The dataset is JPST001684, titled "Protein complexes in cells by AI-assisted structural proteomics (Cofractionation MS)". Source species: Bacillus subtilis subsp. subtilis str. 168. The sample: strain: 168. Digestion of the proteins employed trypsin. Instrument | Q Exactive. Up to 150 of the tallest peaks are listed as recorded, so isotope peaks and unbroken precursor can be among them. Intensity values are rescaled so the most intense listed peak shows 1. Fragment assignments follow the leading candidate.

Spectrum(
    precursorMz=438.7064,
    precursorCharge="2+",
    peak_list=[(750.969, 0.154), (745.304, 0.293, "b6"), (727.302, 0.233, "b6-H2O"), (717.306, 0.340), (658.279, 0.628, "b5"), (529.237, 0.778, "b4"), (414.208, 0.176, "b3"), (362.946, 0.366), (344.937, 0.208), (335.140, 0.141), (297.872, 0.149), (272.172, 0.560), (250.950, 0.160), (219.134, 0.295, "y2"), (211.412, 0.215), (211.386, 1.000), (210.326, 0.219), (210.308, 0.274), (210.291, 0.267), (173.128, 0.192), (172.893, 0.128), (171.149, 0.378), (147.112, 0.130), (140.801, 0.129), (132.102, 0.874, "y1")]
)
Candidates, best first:
1. RQEDESI | near certain
Modifications: none
Chemical formula: C34H57N11O16
Monoisotopic mass: 875.3985 Da
Error: -0.3 ppm
Matched intensity: 40%
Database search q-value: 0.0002
Source protein: Protein-arginine kinase (mcsB, P37570)
Residues whose order the peaks leave open: R1-E3